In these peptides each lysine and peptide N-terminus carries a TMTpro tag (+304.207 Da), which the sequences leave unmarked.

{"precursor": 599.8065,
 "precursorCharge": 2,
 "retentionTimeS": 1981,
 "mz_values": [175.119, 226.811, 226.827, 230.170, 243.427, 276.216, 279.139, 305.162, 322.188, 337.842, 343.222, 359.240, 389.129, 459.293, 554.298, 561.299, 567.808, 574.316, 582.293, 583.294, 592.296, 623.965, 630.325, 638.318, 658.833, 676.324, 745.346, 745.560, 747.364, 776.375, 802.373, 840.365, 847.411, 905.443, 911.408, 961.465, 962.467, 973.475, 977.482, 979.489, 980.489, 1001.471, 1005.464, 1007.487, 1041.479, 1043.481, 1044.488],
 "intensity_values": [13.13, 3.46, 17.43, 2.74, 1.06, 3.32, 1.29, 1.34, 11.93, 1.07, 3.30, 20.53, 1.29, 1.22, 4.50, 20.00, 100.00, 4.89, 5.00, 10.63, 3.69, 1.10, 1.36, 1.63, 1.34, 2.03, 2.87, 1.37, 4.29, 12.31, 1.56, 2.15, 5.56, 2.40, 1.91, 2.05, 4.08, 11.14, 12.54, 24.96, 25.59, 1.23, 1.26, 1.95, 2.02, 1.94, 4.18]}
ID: M(+15.99)ADSDALR (0.99)
Modifications: oxidation on M1
Chemical formula: C42[13C]7H84N12[15N]2O18S
Matched intensity: 52%
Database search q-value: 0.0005
Precursor neutral mass: 1197.598 Da
Marked peaks:
parent-CH4SO++ 567.808
y(3)+ 359.240
y(5)+ 561.299
y(1)+ 175.119
b(5)-CH4SO+ 776.375
b(6)-CH4SO+ 847.411
b(3)-CH4SO+ 574.316
y(7)+ 747.364
b(5)+ 840.365
y(6)+ 676.324
b(6)+ 911.408
b(3)+ 638.318
b(2)-CH4SO+ 459.293

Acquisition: enzyme=trypsin. Mass spectrometer: Orbitrap Fusion Lumos.